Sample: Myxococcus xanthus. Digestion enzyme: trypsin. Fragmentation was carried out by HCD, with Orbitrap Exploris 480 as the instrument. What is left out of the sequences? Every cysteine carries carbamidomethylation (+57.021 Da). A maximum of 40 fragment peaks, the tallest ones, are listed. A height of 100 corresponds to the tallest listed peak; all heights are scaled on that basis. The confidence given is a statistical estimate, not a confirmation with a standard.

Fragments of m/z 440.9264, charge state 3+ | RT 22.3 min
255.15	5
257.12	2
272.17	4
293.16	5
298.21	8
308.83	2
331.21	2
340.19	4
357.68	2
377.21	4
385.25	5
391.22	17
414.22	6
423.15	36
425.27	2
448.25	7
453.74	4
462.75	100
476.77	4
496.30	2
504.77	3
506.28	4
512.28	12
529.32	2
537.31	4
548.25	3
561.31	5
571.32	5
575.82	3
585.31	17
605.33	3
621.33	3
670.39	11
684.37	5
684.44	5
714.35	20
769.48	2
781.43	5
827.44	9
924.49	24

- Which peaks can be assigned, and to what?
  377.21 = y3 | 448.25 = y4 | 585.31 = y5 | 293.16 = y5++ | 714.35 = y6 | 357.68 = y6++ | 827.44 = y7 | 414.22 = y7++ | 924.49 = y8 | 462.75 = y8++ | 512.28 = y9++ | 298.21 = b3 | 453.74 = y8-H2O++ | 340.19 = internal PLE

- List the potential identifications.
  ALLVPLEHATTR
Reliability: almost certain
Close rivals: -

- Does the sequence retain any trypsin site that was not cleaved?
  It has none.

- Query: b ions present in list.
  b3.